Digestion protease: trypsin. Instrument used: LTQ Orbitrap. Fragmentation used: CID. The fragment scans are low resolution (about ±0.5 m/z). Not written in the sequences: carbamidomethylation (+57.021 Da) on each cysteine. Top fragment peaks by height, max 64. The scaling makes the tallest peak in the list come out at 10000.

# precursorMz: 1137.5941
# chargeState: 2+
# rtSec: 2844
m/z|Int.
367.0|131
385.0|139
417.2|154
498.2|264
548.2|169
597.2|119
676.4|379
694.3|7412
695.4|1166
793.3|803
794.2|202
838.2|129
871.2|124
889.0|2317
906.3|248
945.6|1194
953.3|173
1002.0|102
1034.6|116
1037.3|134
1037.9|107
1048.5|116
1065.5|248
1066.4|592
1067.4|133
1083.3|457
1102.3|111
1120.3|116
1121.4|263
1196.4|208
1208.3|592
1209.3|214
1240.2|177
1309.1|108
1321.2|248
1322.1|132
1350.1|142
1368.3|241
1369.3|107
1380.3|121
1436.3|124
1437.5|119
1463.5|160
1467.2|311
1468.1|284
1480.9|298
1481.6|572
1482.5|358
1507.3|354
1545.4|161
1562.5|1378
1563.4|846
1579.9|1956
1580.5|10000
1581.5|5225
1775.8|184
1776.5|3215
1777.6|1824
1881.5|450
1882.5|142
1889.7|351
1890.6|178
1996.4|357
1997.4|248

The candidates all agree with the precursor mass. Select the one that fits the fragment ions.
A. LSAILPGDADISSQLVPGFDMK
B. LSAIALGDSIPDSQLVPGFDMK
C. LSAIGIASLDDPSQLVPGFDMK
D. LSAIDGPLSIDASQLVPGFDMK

LSAILPGDADISSQLVPGFDMK (A). Looking at matched b and y ions, we get 27 for A, 17 for B, 17 for C and 18 for D.

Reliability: 99%
Identified fragments: b5+ 498.2, y6+ 694.3, y6+ isotope 695.4, y7+ 793.3, y7+ isotope 794.2, y17++ or y8-NH3+ 889.0, y8+ 906.3, y18++ 945.6, b11+ 1066.4, b11+ isotope 1067.4, y10+ 1121.4, y11+ 1208.3, y11+ isotope 1209.3, b14+ 1368.3, b14+ isotope 1369.3, b15+ 1481.6, b15+ isotope 1482.5, y14+ 1507.3, b16-H2O+ 1562.5, b16-H2O+ isotope 1563.4, b16+ 1580.5, b16+ isotope 1581.5, y17+ 1776.5, y17+ isotope 1777.6, b19+ 1881.5, b19+ isotope 1882.5, y18+ 1889.7, y18+ isotope 1890.6